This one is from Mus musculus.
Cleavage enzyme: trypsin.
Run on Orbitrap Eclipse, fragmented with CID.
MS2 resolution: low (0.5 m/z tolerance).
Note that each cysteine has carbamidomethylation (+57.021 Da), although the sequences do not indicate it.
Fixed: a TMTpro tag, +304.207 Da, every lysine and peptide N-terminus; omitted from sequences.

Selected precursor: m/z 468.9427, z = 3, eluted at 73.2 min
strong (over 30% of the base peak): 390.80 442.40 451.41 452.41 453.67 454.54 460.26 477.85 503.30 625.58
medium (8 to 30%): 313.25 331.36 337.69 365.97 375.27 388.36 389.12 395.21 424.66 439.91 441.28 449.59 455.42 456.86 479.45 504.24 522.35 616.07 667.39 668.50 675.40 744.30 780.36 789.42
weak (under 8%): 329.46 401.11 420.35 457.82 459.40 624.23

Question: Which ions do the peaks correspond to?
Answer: y3 375.27, y4 503.30, y6++ 337.69, y7++ 365.97, y8++ 401.11, b4 675.40, b6 789.42, b6++ 395.21, b10++ 616.07, y4 iso1 504.24

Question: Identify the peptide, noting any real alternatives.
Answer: LDAAGGLQSLR [high]